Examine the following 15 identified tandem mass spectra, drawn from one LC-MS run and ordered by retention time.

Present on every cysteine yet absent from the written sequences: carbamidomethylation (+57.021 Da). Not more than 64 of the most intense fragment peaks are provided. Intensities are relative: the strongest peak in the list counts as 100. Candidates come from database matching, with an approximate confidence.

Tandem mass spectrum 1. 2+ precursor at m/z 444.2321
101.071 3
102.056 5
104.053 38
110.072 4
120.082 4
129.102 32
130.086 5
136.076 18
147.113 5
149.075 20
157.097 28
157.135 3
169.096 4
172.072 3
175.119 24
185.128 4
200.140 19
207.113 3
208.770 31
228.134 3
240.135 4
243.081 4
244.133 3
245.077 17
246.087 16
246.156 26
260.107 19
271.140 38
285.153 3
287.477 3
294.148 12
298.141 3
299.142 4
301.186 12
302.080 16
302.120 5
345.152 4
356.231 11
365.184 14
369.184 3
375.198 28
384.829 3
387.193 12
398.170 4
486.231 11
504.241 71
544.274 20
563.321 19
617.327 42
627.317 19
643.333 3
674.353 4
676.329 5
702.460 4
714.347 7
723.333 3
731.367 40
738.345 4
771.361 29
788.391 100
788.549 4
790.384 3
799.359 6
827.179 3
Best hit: VGNLEEAR
Estimated probability: 0.99
Monoisotopic mass: 886.4508 Da
Cleavages seen: 7 of 7
Protein match: Uncharacterized protein (BSQ49_06360, A0A3S6QUG3)
Order not fixed by the main ion series: none
Fragment assignments: 788.391 = y7, 504.241 = y4, 617.327 = y5, 731.367 = y6, 271.140 = b3, 129.102 = a2, 771.361 = y7-NH3, 375.198 = y3, 157.097 = b2, 246.156 = y2, 175.119 = y1, 200.140 = int NL-CO, 486.231 = y4-H2O, 714.347 = y6-NH3, 102.056 = E immonium, 172.072 = int GN, 285.153 = int GNL, 228.134 = int NL

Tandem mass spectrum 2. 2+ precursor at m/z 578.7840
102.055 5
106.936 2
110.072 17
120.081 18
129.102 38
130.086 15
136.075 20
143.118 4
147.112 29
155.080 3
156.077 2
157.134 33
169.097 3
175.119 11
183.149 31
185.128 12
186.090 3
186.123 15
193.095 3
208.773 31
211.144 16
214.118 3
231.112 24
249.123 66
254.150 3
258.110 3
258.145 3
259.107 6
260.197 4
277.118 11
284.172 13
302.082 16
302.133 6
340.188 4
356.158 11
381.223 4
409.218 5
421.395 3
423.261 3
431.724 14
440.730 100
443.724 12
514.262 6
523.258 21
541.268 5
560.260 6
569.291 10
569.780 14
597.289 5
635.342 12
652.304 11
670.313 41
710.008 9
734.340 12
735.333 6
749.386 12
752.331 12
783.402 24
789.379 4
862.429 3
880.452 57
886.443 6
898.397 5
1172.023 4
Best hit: EFPIEQEHK
Estimated probability: 0.99
Monoisotopic mass: 1155.5560 Da
Cleavages seen: 7 of 8
Protein match: SAM-dependent methyltransferase (BSQ49_06480, A0A3S6QPK9)
Order not fixed by the main ion series: Q6-E7
Fragment assignments: 440.730 = y7 2+, 249.123 = a2, 880.452 = y7, 670.313 = y5, 129.102 = y1-H2O, 183.149 = int PI-CO, 147.112 = y1, 783.402 = y6, 523.258 = y4-H2O, 120.081 = F immonium, 110.072 = H immonium, 211.144 = int PI, 130.086 = y1-NH3, 569.780 = prec-H2O 2+, 431.724 = y7-H2O 2+, 284.172 = y2, 356.158 = b3-H2O, 277.118 = b2, 652.304 = y5-H2O, 514.262 = y8 2+, 259.107 = b2-H2O, 597.289 = int PIEQE, 102.055 = a1, 541.268 = y4, 340.188 = int PIE, 258.110 = int EQ
Another precursor seems to contribute: ASLHNPDYLK, charge 2, m/z 579.30; its peaks: 260.197 = y2, 409.218 = b4, 423.261 = y3, 635.342 = y5, 749.386 = y6, 886.443 = y7

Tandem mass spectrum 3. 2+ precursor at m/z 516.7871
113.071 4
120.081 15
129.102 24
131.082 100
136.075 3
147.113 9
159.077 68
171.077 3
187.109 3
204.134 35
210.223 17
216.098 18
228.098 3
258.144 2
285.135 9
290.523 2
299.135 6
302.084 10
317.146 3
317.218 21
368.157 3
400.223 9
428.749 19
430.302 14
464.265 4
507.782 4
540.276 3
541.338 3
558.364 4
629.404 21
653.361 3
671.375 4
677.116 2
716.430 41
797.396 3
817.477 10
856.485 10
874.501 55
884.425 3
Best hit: SAGTSAQLLGK
Estimated probability: 0.99
Monoisotopic mass: 1031.5611 Da
Cleavages seen: 9 of 10
Protein match: Large ribosomal subunit protein uL2 (rplB, A0A3S6QN24)
Order not fixed by the main ion series: S1-A2
Fragment assignments: 131.082 = a2, 159.077 = b2, 874.501 = y9, 716.430 = y7, 204.134 = y2, 129.102 = y1-H2O, 629.404 = y6, 317.218 = y3, 428.749 = y9-H2O 2+, 216.098 = b3, 430.302 = y4, 817.477 = y8, 856.485 = y9-H2O, 147.113 = y1, 299.135 = b4-H2O, 507.782 = prec-H2O 2+, 464.265 = y10-H2O 2+, 558.364 = y5, 541.338 = y5-NH3, 317.146 = b4, 187.109 = y2-NH3

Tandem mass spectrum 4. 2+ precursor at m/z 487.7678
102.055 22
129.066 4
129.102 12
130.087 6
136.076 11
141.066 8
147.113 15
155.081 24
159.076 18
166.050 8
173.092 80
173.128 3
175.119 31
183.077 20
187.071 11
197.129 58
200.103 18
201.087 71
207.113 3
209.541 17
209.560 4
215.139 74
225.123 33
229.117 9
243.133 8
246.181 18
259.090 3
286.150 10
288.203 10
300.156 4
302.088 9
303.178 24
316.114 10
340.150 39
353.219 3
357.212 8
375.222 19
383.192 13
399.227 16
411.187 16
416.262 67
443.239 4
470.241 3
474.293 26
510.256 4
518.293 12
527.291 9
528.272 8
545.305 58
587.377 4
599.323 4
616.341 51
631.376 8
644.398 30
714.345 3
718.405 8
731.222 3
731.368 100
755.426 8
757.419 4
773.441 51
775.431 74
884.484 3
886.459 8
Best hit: AQGSLTELR
Estimated probability: 0.90
Monoisotopic mass: 973.5193 Da
Cleavages seen: 6 of 8
Protein match: Multidrug ABC transporter ATP-binding protein (BSQ49_07980, A0A3S6QQ29)
Order not fixed by the main ion series: A1-Q2, T6-E7
Fragment assignments: 775.431 = y7, 175.119 = y1, 102.055 = E immonium, 183.077 = b2-NH3, 200.103 = b2, 518.293 = y4, 288.203 = y2, 631.376 = y5, 718.405 = y6, 886.459 = y8-NH3, 443.239 = y8-H2O 2+, 757.419 = y7-H2O
Another precursor seems to contribute: AEEGIVEVK, charge 2, m/z 487.26; its peaks: 147.113 = y1, 201.087 = b2, 246.181 = y2, 375.222 = y3, 474.293 = y4, 587.377 = y5, 644.398 = y6, 773.441 = y7

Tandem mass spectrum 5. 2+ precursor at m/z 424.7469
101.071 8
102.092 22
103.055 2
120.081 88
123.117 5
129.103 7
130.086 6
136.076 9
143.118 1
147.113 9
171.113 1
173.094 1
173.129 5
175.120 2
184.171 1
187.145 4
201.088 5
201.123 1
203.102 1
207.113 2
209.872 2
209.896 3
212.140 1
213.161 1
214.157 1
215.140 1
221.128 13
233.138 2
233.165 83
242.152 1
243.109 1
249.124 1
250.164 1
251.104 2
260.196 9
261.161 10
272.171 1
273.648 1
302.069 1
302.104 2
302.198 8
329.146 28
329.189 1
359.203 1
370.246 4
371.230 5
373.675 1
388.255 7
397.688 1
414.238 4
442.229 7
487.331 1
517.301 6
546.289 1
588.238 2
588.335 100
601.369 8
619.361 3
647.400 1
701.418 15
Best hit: FIAEQIK
Estimated probability: 0.95
Next best: FIAEQLK, 0.05
Monoisotopic mass: 847.4804 Da
Cleavages seen: 6 of 6
Order not fixed by the main ion series: none
Fragment assignments under the best match: 588.335 = y5, 120.081 = F immonium, 233.165 = a2, 329.146 = int AEQ, 701.418 = y6, 261.161 = b2, 260.196 = y2, 147.113 = y1, 101.071 = Q immonium, 129.103 = y1-H2O, 388.255 = y3, 442.229 = int IAEQ, 517.301 = y4, 130.086 = y1-NH3, 371.230 = y3-NH3, 201.088 = int AE, 370.246 = y3-H2O, 214.157 = int QI-CO, 242.152 = int QI, 173.094 = int AE-CO

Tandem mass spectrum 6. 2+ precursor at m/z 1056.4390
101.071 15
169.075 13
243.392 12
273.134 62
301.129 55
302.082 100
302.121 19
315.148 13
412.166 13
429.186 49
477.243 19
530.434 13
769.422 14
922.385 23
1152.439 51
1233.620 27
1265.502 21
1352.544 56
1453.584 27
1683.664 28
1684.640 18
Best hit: NWQTETSLDDNTDDSTNR
Estimated probability: 0.90
Monoisotopic mass: 2110.8675 Da
Cleavages seen: 8 of 17
Protein match: Uncharacterized protein (BSQ49_02050, A0A3Q8CX26)
Order not fixed by the main ion series: N1-W2, T4-E5, N11-D14, S15-R18
Fragment assignments: 273.134 = a2, 1352.544 = y12, 301.129 = b2, 1152.439 = y10, 429.186 = b3, 1683.664 = y15, 1453.584 = y13, 922.385 = y8, 1265.502 = y11, 477.243 = y4, 101.071 = Q immonium, 412.166 = b3-NH3

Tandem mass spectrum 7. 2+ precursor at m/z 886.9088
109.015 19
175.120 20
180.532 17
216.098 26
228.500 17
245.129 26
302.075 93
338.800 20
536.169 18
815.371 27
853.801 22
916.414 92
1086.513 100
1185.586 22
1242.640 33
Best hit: NTNEEVAVTGFSYGER
Estimated probability: 0.90
Monoisotopic mass: 1771.8013 Da
Cleavages seen: 6 of 15
Protein match: DNA repair exonuclease (BSQ49_03395, A0A3Q8CLI9)
Order not fixed by the main ion series: N1-T2, N3-E5, A7-V8, G10-E15
Fragment assignments: 1086.513 = y10, 916.414 = y8, 815.371 = y7, 216.098 = b2, 1185.586 = y11, 175.120 = y1

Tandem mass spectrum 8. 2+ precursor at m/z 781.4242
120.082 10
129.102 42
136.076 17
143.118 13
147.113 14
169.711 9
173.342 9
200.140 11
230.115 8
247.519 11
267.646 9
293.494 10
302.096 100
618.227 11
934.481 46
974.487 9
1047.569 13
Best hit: KASDILGSSDSLAGLK
Estimated probability: 0.90
Monoisotopic mass: 1560.8359 Da
Cleavages seen: 5 of 15
Protein match: Flagellar protein FliL (fliL, A0A0A7RFM9)
Order not fixed by the main ion series: K1-A2, S3-I5, G7-D10, S11-L15
Fragment assignments: 934.481 = y10, 129.102 = y1-H2O, 147.113 = y1, 1047.569 = y11, 200.140 = b2, 974.487 = b10

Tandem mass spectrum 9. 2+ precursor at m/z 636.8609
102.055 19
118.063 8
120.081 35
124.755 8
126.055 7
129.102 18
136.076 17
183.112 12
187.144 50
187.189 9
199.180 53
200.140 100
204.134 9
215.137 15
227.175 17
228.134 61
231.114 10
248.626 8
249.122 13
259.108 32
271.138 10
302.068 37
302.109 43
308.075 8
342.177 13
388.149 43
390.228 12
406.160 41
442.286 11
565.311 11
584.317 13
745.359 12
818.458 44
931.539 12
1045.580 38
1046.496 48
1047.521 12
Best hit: NLNISLVEVSGK
Estimated probability: 0.90
Monoisotopic mass: 1271.7085 Da
Cleavages seen: 5 of 11
Protein match: Aminopeptidase (BSQ49_00620, A0A3S6QR89)
Order not fixed by the main ion series: N1-L2, S5-E8, V9-S10, G11-K12
Fragment assignments: 200.140 = a2, 228.134 = b2, 818.458 = y8, 1045.580 = y10, 102.055 = E immonium, 129.102 = y1-H2O, 342.177 = b3, 390.228 = y4, 931.539 = y9, 204.134 = y2

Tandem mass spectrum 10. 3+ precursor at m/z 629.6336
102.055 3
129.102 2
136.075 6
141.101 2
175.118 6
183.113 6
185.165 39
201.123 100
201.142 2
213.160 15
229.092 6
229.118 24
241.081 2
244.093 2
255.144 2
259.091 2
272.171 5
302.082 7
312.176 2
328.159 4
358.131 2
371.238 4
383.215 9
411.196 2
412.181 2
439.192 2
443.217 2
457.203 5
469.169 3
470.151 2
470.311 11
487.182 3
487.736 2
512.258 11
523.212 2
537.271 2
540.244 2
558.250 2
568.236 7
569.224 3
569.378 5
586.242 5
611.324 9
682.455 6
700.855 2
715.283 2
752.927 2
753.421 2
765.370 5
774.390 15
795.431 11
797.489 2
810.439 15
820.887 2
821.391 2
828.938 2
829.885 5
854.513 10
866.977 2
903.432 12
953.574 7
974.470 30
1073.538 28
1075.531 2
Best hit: DLEENNVVAEYVEAHR
Estimated probability: 0.99
Monoisotopic mass: 1885.8806 Da
Cleavages seen: 13 of 15
Protein match: Uncharacterized protein (BSQ49_02550, A0A3Q8C8S8)
Order not fixed by the main ion series: D1-L2
Fragment assignments: 201.123 = a2, 974.470 = y8, 1073.538 = y9, 229.118 = b2, 774.390 = y6, 903.432 = y7, 512.258 = y4, 383.215 = y3, 611.324 = y5, 136.075 = Y immonium, 175.118 = y1, 229.092 = int NN, 829.885 = y14 2+, 765.370 = y13 2+, 457.203 = int ENNV, 328.159 = int NNV, 102.055 = E immonium, 259.091 = int EE, 312.176 = y2, 537.271 = y9 2+, 821.391 = y14-H2O 2+ M+1, 487.736 = y8 2+, 241.081 = int EE-H2O, 443.217 = y7-H2O 2+, 820.887 = y14-H2O 2+, 244.093 = int EN, 715.283 = b6, 700.855 = y12 2+

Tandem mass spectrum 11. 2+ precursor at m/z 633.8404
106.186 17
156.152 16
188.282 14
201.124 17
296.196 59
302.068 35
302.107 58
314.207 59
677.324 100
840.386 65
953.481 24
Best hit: LSLLYPFEER
Estimated probability: 0.90
Monoisotopic mass: 1265.6656 Da
Cleavages seen: 4 of 9
Protein match: Uncharacterized protein (BSQ49_07255, A0A3Q8CCF8)
Order not fixed by the main ion series: L1-S2, P6-R10
Fragment assignments: 677.324 = y5, 840.386 = y6, 314.207 = b3, 296.196 = b3-H2O, 953.481 = y7, 201.124 = b2

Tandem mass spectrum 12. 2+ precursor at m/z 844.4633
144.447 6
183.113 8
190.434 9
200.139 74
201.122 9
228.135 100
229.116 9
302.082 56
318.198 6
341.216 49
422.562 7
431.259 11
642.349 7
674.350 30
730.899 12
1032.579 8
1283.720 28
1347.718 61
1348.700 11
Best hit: NILPAM(+15.99)VNQFIGNIK
Estimated probability: 0.90
Monoisotopic mass: 1686.9127 Da
Cleavages seen: 4 of 14
Protein match: Arginine ABC transporter permease (BSQ50_11605, A0A3Q8CQ60)
Order not fixed by the main ion series: N1-I2, P4-M6, V7-I11, G12-K15
Fragment assignments: 228.135 = b2, 200.139 = a2, 1347.718 = y12, 341.216 = b3, 674.350 = y12 2+, 730.899 = y13 2+, 431.259 = y4, 1032.579 = y9

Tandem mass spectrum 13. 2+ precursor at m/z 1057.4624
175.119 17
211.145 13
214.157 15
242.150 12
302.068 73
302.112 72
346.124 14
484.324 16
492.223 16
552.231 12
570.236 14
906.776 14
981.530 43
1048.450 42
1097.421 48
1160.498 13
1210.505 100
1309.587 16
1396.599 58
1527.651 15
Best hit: QLDETMSVLDMTEEMADR
Estimated probability: 0.90
Monoisotopic mass: 2112.9014 Da
Cleavages seen: 8 of 17
Protein match: Fe-S cluster assembly ATPase SufC (BSQ49_06985, A0A3Q8CXP5)
Order not fixed by the main ion series: Q1-L2, D3-T5, D10-E14, M15-D17
Fragment assignments: 1210.505 = y10, 1396.599 = y12, 1097.421 = y9, 1048.450 = prec-H2O 2+, 175.119 = y1, 492.223 = y4, 1309.587 = y11, 1527.651 = y13, 214.157 = a2, 570.236 = b5-NH3, 346.124 = int DET, 242.150 = b2

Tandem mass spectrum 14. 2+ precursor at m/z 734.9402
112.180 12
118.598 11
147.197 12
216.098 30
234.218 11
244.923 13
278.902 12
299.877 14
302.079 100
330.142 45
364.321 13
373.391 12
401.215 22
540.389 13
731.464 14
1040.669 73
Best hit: TNNVPVIILSALSK
Estimated probability: 0.90
Monoisotopic mass: 1467.8661 Da
Cleavages seen: 4 of 13
Protein match: Protein-glutamate methylesterase/protein-glutamine glutaminase (cheB, A0A0A7RL94)
Order not fixed by the main ion series: T1-N2, P5-I7, I8-K14
Fragment assignments: 1040.669 = y10, 330.142 = b3, 216.098 = b2, 731.464 = y7

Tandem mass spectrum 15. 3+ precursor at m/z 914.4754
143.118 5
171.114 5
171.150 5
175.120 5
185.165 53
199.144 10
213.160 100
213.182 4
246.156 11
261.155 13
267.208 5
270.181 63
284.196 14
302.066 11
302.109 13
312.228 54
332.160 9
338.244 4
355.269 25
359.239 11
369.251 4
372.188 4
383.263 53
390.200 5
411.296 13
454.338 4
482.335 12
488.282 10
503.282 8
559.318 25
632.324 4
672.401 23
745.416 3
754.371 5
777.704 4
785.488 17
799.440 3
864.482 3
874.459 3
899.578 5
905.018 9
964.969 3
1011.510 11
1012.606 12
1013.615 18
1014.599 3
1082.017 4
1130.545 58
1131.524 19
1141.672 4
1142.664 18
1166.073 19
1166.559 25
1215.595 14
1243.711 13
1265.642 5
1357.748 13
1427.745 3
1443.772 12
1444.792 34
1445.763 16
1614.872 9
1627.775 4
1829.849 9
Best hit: VLVVAPSFVSDCLETLHELEIENK
Estimated probability: 0.99
Monoisotopic mass: 2740.3993 Da
Cleavages seen: 14 of 23
Protein match: Coproporphyrin III ferrochelatase (cpfC, A0A3Q8CEC4)
Order not fixed by the main ion series: V1-L2, S7-F8, S10-L16, N23-K24
Fragment assignments: 213.160 = b2, 270.181 = int VVA, 1130.545 = y19 2+, 312.228 = b3, 185.165 = a2, 383.263 = int LVVA, 1166.073 = y20 2+, 1215.595 = y21 2+, 411.296 = b4, 261.155 = y2, 482.335 = b5, 1011.510 = y8, 199.144 = int VV, 332.160 = int PSF, 1829.849 = y15, 503.282 = y4, 171.150 = int VV-CO, 171.114 = int VA, 390.200 = y3, 143.118 = int VA-CO, 1082.017 = y18 2+, 454.338 = a5, 372.188 = y3-H2O, 632.324 = y5, 874.459 = y7, 745.416 = y6, 964.969 = y16 2+

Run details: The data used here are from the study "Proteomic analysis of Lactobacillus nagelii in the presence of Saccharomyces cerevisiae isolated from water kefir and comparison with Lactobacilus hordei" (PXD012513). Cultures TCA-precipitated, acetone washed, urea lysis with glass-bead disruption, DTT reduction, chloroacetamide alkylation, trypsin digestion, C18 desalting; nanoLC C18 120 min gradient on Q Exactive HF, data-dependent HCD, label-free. Sample conditions: organism: Liquorilactobacillus hordei; strain: TMW 1.1822; material: whole culture cells; treatment: none (single culture); time: 10 hour; medium: water kefir medium. The digesting enzyme was trypsin. Acquisition details: instrument Q Exactive HF, fragmentation HCD.